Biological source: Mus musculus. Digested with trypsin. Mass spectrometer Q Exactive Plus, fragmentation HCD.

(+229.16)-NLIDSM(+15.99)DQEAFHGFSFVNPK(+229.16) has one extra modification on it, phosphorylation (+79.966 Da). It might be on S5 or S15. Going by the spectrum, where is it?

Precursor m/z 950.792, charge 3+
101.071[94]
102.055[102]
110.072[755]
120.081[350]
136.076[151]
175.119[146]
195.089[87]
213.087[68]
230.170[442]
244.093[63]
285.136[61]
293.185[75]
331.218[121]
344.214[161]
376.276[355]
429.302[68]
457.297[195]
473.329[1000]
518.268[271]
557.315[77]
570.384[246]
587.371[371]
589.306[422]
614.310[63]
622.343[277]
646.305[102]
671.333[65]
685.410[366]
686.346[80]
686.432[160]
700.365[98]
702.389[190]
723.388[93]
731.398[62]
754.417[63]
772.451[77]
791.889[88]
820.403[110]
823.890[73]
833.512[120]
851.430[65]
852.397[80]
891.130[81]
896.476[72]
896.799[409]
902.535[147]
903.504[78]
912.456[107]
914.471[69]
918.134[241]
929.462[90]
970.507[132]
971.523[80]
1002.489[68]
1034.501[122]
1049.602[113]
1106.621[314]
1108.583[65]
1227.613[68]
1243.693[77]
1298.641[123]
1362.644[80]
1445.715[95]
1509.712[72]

A modification at S15 accounts for b12++ at 823.890, b10 at 1362.644 and b11 at 1509.712, whereas one at S5 does not. The site is S15: (+229.16)-NLIDSM(+15.99)DQEAFHGFS(+79.97)FVNPK(+229.16).

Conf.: firm
Peaks accounted for: imm. Q 101.071 | imm. E 102.055 | imm. H 110.072 | imm. F 120.081 | int HG 195.089 | cleaved tag 230.170 | int DQ 244.093 | int FH 285.136 | b1 344.214 | y1 376.276 | a2 429.302 | b2 457.297 | y2 473.329 | b3 570.384 | y3 587.371 | y9-H3PO4++ 622.343 | y9++ 671.333 | b4 685.410 | y11-H3PO4++ 731.398 | b12++ 823.890 | y5 833.512 | b13++ 852.397 | y6-H3PO4 902.535 | prec-H3PO4+++ 918.134 | prec-CH4SO+++ 929.462 | b7-CH4SO 970.507 | b7 1034.501 | y7-H3PO4 1049.602 | y8-H3PO4 1106.621 | b9-CH4SO 1227.613 | b10-CH4SO 1298.641 | b10 1362.644 | b11-CH4SO 1445.715 | b11 1509.712